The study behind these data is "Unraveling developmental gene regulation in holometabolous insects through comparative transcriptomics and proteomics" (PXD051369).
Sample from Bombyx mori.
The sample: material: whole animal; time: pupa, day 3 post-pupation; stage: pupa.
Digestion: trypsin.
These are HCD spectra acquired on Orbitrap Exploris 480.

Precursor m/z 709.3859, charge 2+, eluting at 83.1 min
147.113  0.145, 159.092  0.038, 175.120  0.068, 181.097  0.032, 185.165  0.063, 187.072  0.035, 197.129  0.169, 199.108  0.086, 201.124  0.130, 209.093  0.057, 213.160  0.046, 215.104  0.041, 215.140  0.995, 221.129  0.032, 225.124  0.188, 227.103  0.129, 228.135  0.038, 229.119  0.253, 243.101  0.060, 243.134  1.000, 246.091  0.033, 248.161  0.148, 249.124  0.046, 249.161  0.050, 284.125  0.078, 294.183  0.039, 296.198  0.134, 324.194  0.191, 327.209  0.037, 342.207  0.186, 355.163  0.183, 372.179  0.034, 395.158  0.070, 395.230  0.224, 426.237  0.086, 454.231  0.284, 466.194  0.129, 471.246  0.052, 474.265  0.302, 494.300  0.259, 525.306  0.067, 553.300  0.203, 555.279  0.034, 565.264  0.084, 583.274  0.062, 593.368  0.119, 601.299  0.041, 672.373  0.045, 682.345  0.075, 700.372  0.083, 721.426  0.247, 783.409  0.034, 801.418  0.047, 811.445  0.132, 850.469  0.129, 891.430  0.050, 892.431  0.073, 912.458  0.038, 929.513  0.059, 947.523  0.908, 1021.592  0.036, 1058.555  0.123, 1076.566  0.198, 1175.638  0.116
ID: ELVEPEGAVVFTK (99%)
Molecular formula: C65H104N14O21
Error: +5.1 ppm
Share of listed intensity explained: 79%
Taxon: Bombyx mori
Neutral mass: 1416.757 Da
Residues whose order the peaks leave open: E1-L2, G7-A8
Ion assignments:
147.113,y1
248.161,y2
395.230,y3
494.300,y4
593.368,y5
721.426,y7
850.469,y8
947.523,y9
474.265,y9(2+)
1076.566,y10
1175.638,y11
243.134,b2
342.207,b3
471.246,b4
929.513,y9-H2O
1058.555,y10-H2O
225.124,b2-H2O
324.194,b3-H2O
215.140,a2
185.165,int(LV-CO)
187.072,int(EG)
199.108,int(EP-CO)
201.124,int(VE-CO)
209.093,int(EP-H2O)
213.160,int(LV)
221.129,int(FT-CO)
227.103,int(EP)
228.135,int(GAV)
229.119,int(VE)
249.124,int(FT)
284.125,int(PEG)
355.163,int(PEGA)
454.231,int(PEGAV)
553.300,int(PEGAVV)